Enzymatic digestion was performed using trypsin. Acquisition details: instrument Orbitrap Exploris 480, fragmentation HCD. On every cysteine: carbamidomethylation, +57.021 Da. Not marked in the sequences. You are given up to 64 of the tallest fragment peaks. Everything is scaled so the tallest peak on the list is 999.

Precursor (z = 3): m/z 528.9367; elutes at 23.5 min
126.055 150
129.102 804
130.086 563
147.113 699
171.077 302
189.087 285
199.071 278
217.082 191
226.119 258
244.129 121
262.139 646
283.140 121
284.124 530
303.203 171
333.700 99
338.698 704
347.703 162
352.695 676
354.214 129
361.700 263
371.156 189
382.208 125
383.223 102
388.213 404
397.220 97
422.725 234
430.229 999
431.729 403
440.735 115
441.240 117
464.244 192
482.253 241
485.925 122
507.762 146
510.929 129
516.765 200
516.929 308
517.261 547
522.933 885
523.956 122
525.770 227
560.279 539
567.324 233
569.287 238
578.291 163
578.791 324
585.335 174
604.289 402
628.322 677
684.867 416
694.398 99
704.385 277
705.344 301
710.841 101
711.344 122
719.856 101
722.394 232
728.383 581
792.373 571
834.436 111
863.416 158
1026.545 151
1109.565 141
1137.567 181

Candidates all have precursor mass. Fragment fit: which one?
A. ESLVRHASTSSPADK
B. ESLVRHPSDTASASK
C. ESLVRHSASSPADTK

Chosen: A (ESLVRHASTSSPADK). The matched b and y ions number 20 for A, 11 for B and 13 for C.

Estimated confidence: secure
Peak assignments:
129.102,y1-H2O+
130.086,y1-NH3+
147.113,y1+
189.087,a2+
199.071,b2-H2O+
217.082,b2+
244.129,y2-H2O+
262.139,y2+
284.124,internal PAD
352.695,b6-H2O++
361.700,b6++
371.156,internal SPAD
388.213,b7-H2O++
397.220,b7++
430.229,y4+
431.729,b8-H2O++
440.735,b8++
441.240,b8++ isotope
482.253,b9-H2O++
485.925,y14+++
517.261,y5+
522.933,precursor-H2O+++
525.770,b10-H2O++
567.324,b5-H2O+
569.287,b11-H2O++
578.291,b11++
578.791,y11++
585.335,b5+
604.289,y6+
628.322,y12++
684.867,y13++
694.398,a6+
704.385,b6-H2O+
705.344,y7+
710.841,b14-H2O++
711.344,b14-NH3++
719.856,b14++
722.394,b6+
728.383,y14++
792.373,y8+
863.416,y9+
1137.567,b11-H2O+